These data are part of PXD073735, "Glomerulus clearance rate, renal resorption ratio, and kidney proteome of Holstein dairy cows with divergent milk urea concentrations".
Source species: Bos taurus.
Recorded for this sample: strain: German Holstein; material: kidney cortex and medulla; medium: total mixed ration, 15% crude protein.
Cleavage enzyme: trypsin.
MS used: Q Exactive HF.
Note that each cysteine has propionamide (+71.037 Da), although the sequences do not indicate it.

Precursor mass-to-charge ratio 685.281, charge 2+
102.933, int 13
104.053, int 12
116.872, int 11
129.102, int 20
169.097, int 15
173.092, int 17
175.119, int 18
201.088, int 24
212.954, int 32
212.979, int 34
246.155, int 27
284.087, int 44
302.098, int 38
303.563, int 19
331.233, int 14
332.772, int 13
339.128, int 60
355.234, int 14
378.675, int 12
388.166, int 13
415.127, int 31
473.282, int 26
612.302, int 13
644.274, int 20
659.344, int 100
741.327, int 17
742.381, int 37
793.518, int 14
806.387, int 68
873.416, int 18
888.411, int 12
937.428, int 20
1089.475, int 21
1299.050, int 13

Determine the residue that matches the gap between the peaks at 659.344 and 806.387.
It works out to 147.043, which fits methionine (M) with oxidation (residue mass 147.035).

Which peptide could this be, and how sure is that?
EGDMMM(+15.99)GEQVAR (prob. 0.99)

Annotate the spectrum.
imm M 104.053, y1 175.119, y2 246.155, b3-H2O 284.087, b3 302.098, b4-H2O 415.127, y4 473.282, y6 659.344, y7-CH4SO 742.381, y7 806.387, y8 937.428